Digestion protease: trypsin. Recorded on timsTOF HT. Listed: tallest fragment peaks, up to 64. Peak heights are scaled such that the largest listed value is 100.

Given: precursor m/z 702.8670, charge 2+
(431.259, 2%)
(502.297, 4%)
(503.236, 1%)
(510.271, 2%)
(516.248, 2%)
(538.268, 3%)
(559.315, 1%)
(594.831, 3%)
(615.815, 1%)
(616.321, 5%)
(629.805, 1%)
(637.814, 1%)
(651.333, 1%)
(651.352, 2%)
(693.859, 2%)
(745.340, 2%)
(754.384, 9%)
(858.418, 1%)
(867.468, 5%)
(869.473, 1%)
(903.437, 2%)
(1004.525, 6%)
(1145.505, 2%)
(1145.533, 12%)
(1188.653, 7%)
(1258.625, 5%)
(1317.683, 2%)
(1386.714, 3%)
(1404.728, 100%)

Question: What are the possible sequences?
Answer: SEALHLHDAGNIK
Confidence: secure

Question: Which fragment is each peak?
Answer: precursor at 1404.728; b11 at 1145.533; y7 at 754.384; y11 at 1188.653; y9 at 1004.525; y8 at 867.468; b12 at 1258.625; y5 at 502.297; y11++ at 594.831; b5 at 538.268; precursor-H2O++ at 693.859; b8 at 903.437; b6 at 651.352; y12 at 1317.683; b10++ at 516.248; y4 at 431.259; y10++ at 559.315; b12++ at 629.805; internal-HLHD at 503.236